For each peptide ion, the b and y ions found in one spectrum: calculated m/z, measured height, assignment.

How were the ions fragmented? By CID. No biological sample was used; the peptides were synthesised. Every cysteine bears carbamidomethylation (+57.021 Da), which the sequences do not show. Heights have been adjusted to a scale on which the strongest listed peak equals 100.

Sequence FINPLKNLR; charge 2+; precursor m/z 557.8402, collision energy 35
261.160 4 b2+
288.203 2 y2+
370.742 1 y6++
375.203 3 b3+
402.246 5 y3+
427.764 100 y7++
472.255 2 b4+
530.341 4 y4+
854.521 18 y7+
967.605 3 y8+

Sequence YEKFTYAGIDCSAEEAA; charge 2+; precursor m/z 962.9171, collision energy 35
293.113 1 b2+
419.177 1 y4+
421.208 7 b3+
490.214 5 y5+
568.277 10 b4+
577.246 9 y6+
594.782 3 b10++
669.324 26 b5+
674.798 6 b11++
718.314 3 b12++
737.277 17 y7+
753.832 4 b13++
816.864 10 y15++
818.353 10 b14++
832.388 71 b6+
852.304 35 y8+
881.385 5 y16++
882.875 39 b15++
903.425 78 b7+
918.393 41 b16++
1022.410 34 y10+
1073.530 100 b9+
1093.447 54 y11+
1188.557 26 b10+
1256.510 28 y12+
1348.588 12 b11+
1357.558 11 y13+
1435.620 8 b12+
1504.626 11 y14+
1506.657 23 b13+
1632.721 8 y15+
1635.700 24 b14+

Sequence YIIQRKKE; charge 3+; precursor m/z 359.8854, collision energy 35
277.155 12 b2+
344.709 4 y5++
401.251 100 y6++
401.750 30 b6++
457.793 29 y7++
465.798 6 b7++

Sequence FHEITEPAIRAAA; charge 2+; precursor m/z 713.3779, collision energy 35
285.135 34 b2+
388.230 8 y4+
414.177 32 b3+
427.706 1 b7++
501.314 2 y5+
527.261 17 b4+
571.314 1 y11++
572.352 2 y6+
597.817 6 b10++
628.309 9 b5+
633.336 13 b11++
639.844 19 y12++
669.404 100 y7+
757.352 31 b6+
798.447 18 y8+
854.404 1 b7+
899.495 49 y9+
925.441 4 b8+
1012.579 32 y10+
1038.526 9 b9+
1141.621 56 y11+

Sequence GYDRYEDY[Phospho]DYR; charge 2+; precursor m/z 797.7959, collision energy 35
338.182 69 y2+
492.220 3 b4+
630.240 14 y8++
655.283 4 b5+
687.754 4 y9++
696.239 35 y4+
769.285 2 y10++
784.326 5 b6+
811.266 4 y5+
899.353 44 b7+
940.308 1 y6+
1103.372 5 y7+
1142.383 2 b8+
1257.410 100 b9+
1259.473 3 y8+
1420.473 5 b10+

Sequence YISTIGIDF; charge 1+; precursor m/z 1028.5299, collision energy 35
364.187 3 b3+
451.219 5 y4+
465.234 14 b4+
564.303 22 y5+
578.318 36 b5+
635.340 34 b6+
665.350 20 y6+
748.424 62 b7+
752.383 35 y7+
863.451 100 b8+
865.467 2 y8+

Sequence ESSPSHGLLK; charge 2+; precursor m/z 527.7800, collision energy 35
217.082 13 b2+
260.197 3 y2+
284.184 2 y5++
304.114 8 b3+
313.132 2 b6++
327.700 4 y6++
341.643 3 b7++
373.281 4 y3+
376.227 18 y7++
398.185 2 b8++
401.167 3 b4+
419.743 100 y8++
430.302 10 y4+
454.727 8 b9++
463.259 3 y9++
488.199 5 b5+
567.361 5 y5+
625.258 6 b6+
654.393 5 y6+
682.279 6 b7+
751.446 38 y7+
795.363 5 b8+
838.478 25 y8+
908.447 8 b9+

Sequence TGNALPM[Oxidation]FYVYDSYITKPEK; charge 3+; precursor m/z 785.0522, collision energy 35
273.119 1 b3+
344.156 3 b4+
439.753 4 y7++
457.241 7 b5+
948.958 100 y15++
1005.500 21 y16++
1041.019 12 y17++
1098.040 4 y18++

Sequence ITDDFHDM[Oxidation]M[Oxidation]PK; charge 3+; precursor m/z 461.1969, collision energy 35
215.139 7 b2+
395.665 2 y6++
422.677 2 b7++
445.193 5 b4+
469.199 20 y7++
526.712 3 y8++
538.236 2 y4+
584.226 84 y9++
634.750 100 y10++
653.263 1 y5+

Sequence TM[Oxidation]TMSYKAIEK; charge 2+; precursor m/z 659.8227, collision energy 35
249.090 15 b2+
276.155 15 y2+
350.138 23 b3+
376.221 4 y6++
389.239 8 y3+
460.277 23 y4+
481.179 8 b4+
485.257 8 y8++
522.249 4 b9++
535.781 27 y9++
568.211 12 b5+
586.770 15 b10++
588.372 35 y5+
609.299 23 y10++
751.435 23 y6+
838.467 58 y7+
859.369 4 b7+
930.406 12 b8+
969.507 35 y8+
1043.490 31 b9+
1070.555 100 y9+
1172.533 23 b10+

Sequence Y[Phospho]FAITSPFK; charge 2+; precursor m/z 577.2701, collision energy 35
239.637 2 y4++
294.181 8 y2+
346.703 2 y6++
391.234 73 y3+
455.755 5 y8++
462.142 100 b3+
478.266 42 y4+
676.274 20 b5+
692.398 44 y6+
763.306 69 b6+
860.359 2 b7+
910.503 5 y8+
1007.427 12 b8+

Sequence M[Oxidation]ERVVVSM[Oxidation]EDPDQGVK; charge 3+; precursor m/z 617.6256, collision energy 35
217.097 2 b3++
246.181 1 y2+
277.085 3 b2+
303.203 7 y3+
316.165 3 b5++
322.174 18 y6++
365.699 9 b6++
379.688 5 y7++
409.215 7 b7++
431.261 9 y4+
433.186 7 b3+
444.209 4 y8++
482.733 20 b8++
517.727 28 y9++
532.255 7 b4+
546.288 5 y5+
547.254 36 b9++
561.243 58 y10++
604.768 88 b10++
610.777 4 y11++
631.323 38 b5+
643.341 100 y6+
653.294 2 b11++
660.311 2 y12++
710.808 4 b12++
730.392 90 b6+
758.368 51 y7+
774.837 11 b13++
787.896 2 y14++
803.348 13 b14++
817.424 20 b7+
852.882 87 b15++
887.411 46 y8+
964.459 6 b8+
1034.446 5 y9+
1093.502 3 b9+
1121.478 9 y10+
1208.529 7 b10+

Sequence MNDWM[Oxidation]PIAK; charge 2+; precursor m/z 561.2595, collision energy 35
218.150 13 y2+
246.091 24 b2+
331.234 2 y3+
361.118 23 b3+
428.287 78 y4+
438.718 5 y7++
495.739 17 y8++
547.197 12 b4+
575.322 42 y5+
694.232 29 b5+
761.401 51 y6+
876.428 100 y7+
904.369 11 b7+
975.406 13 b8+
990.471 30 y8+

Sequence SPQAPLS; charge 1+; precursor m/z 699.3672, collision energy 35
313.151 10 b3+
316.187 28 y3+
384.188 100 b4+
387.224 15 y4+
481.241 7 b5+
515.282 9 y5+
594.325 54 b6+
612.335 4 y6+